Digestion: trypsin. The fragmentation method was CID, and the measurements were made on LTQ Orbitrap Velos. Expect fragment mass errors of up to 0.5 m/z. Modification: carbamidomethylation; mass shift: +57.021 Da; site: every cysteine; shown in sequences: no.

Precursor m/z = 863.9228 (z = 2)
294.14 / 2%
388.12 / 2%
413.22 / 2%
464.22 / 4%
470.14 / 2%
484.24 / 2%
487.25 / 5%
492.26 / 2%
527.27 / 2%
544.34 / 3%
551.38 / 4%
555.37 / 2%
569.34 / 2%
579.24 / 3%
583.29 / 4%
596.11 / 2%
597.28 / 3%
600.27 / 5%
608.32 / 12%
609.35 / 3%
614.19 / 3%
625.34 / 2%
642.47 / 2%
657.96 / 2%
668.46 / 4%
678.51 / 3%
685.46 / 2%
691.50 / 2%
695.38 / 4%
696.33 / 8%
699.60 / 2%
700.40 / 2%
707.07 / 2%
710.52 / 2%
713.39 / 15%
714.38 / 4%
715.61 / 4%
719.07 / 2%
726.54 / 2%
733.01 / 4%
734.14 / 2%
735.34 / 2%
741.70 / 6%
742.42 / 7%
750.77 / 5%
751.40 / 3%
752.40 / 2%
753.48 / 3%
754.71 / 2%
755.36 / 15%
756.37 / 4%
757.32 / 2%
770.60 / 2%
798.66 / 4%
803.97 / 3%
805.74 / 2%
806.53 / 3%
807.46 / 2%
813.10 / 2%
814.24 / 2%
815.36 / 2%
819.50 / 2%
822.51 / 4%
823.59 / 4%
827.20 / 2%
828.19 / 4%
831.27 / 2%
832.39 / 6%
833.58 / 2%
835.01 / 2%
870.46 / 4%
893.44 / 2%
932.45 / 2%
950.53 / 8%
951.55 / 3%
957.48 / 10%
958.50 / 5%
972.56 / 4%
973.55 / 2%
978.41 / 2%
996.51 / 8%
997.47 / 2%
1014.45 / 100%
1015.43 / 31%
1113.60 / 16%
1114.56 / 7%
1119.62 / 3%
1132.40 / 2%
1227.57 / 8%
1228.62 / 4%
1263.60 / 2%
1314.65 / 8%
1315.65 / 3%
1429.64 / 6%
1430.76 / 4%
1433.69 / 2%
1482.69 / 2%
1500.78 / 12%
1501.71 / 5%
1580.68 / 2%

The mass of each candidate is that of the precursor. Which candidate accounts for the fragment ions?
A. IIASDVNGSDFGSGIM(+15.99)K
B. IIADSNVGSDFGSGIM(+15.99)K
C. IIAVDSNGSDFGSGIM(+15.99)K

B: IIADSNVGSDFGSGIM(+15.99)K. Count of matched b and y ions: 22 for A, 26 for B and 20 for C.

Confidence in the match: high
Fragment assignments:
ion	m/z
y2 +M(+15.99)K	294.14
y4 +GI	464.22
y5 +S	551.38
y6 +G	608.32
y7 +F	755.36
y8 +D	870.46
y9 +S	957.48
y10 +G	1014.45
y11 +V	1113.60
y12 +N	1227.57
y13 +S	1314.65
y14 +D	1429.64
y15 +A	1500.78
b4	413.22
b7 +SNV	713.39
b10 +GSD	972.56
b11 +F	1119.62
b13 +GS	1263.60
b15 +GI	1433.69
b16 +M(+15.99)	1580.68
y10-H2O	996.51
y15-H2O	1482.69
b6-NH3	597.28
b7-H2O	695.38
b7-NH3	696.33
b8-NH3	753.48
y6 iso1	609.35
b7 iso1	714.38
y7 iso1	756.37
y9 iso1	958.50
b10 iso1	973.55
y10 iso1	1015.43
y11 iso1	1114.56
y12 iso1	1228.62
y13 iso1	1315.65
y14 iso1	1430.76
y15 iso1	1501.71